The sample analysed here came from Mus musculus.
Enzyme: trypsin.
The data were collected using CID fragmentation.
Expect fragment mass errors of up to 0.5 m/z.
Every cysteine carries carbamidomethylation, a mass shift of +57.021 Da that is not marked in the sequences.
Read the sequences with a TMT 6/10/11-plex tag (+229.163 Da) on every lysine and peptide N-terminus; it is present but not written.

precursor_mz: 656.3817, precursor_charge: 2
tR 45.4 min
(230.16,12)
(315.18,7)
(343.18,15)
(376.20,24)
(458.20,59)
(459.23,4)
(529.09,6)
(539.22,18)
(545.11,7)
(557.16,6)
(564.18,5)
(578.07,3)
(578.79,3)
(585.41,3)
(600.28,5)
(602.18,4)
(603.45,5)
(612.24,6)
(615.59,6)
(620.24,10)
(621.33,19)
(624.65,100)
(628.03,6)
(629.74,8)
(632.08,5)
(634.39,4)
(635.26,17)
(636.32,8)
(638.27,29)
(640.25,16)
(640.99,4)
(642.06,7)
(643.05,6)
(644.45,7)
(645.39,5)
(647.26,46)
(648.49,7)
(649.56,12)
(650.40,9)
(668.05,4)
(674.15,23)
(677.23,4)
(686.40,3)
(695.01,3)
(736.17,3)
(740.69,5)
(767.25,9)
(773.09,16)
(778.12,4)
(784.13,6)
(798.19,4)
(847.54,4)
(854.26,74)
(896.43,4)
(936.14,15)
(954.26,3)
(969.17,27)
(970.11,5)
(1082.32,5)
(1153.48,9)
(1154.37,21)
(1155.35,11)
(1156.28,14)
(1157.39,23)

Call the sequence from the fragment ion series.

The neutral mass calculated from the precursor m/z 656.3817 and charge 2+ is 1310.749 Da.

y ladder (C-terminus first), start = water + proton (19.018):
y1 376.20: +357.18 = K(+229.16)
y2 539.22: +163.02 = Y
y3 638.27: +99.05 = V
y4 767.25: +128.98 = E
y5 854.26: +87.01 = S
y6 969.17: +114.91 = D
Step from the last y ion to MH+: 342.59 = L/I with the terminal +229.16

Here is the b series, read from the N-terminus and starting from a proton (1.007):
b1 343.18: +342.17 = L/I with the terminal +229.16
b2 458.20: +115.02 = D
b3 545.11: +86.91 = S
b4 674.15: +129.04 = E
b5 773.09: +98.94 = V
b6 936.14: +163.05 = Y
Taking water and the last b ion from MH+ leaves 357.61 = K(+229.16)

IDSEVYK matches; calculated mass 1310.749 Da. The steps do not tell L from I, so the letters chosen there are not shown by the ladders.

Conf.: 0.99
What each peak is: {"376.20": "y1", "539.22": "y2", "638.27": "y3", "767.25": "y4", "854.26": "y5", "969.17": "y6", "343.18": "b1", "458.20": "b2", "545.11": "b3", "674.15": "b4", "773.09": "b5", "936.14": "b6", "620.24": "y3-H2O", "621.33": "y3-NH3", "315.18": "a1", "647.26": "precursor-H2O^2+", "459.23": "b2 iso1", "970.11": "y6 iso1"}